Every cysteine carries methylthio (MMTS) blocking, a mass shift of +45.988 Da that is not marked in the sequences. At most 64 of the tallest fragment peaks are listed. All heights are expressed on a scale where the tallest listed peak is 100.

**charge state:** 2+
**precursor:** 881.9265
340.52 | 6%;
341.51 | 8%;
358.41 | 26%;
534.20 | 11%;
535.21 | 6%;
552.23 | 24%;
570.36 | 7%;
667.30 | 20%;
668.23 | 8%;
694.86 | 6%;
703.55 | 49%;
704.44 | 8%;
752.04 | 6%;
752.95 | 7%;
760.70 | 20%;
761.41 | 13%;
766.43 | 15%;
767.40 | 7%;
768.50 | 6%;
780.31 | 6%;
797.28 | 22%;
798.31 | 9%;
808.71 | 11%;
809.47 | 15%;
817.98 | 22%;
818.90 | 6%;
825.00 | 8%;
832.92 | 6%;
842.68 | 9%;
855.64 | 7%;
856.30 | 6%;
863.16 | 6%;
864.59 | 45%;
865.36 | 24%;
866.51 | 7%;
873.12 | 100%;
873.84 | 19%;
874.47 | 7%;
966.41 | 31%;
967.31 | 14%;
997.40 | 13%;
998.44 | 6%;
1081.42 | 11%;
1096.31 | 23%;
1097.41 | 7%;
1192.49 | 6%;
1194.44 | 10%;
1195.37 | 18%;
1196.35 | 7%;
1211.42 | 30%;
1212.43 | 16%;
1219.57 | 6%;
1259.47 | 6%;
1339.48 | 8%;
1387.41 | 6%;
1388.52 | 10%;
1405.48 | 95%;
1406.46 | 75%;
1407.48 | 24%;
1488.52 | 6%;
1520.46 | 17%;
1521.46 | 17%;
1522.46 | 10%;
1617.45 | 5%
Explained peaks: 552.23 y4, 667.30 y5 +D, 766.43 y6 +V, 966.41 y8 +TV, 1081.42 y9 +D, 1195.37 y10 +N, 1405.48 y12 +PL, 703.55 y12++, 1520.46 y13 +D, 760.70 y13++, 825.00 y14++ +K, 797.28 b7, 997.40 b9 +TV, 1096.31 b10 +V, 1211.42 b11 +D, 1339.48 b12 +Q, 1488.52 b13 +C, 808.71 b14++ +K, 534.20 y4-H2O, 1388.52 y12-NH3, 780.31 b7-NH3, 1194.44 b11-NH3, 873.12 precursor-H2O++, 668.23 y5 isotope, 767.40 y6 isotope, 798.31 b7 isotope, 967.31 y8 isotope, 998.44 b9 isotope, 1097.41 b10 isotope, 1196.35 y10 isotope, 1212.43 b11 isotope, 1406.46 y12 isotope, 1521.46 y13 isotope
Peptide: NKDPLNDTVVDQCKK
Estimated confidence: very strong, 99%
Calculated mass: 1761.8390 Da
Precursor error: -0.3 ppm
Cleavages seen: 12 of 14
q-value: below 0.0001
From protein: Myosin heavy chain, muscle (BEMITA_LOCUS1370, A0A9P0A0Z4)
Protein's organism: Bemisia tabaci
Precursor neutral mass: 1761.838 Da
Order not shown by the fragments: P4-L5, T8-V9

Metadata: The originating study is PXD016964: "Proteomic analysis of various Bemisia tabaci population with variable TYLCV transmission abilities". Species sampled: Bemisia tabaci. Recorded for this sample: material: whole adult insects; medium: cotton seedlings. Digestion enzyme: trypsin. Data acquired on LTQ Orbitrap Velos. MS2 resolution: low (0.5 m/z tolerance).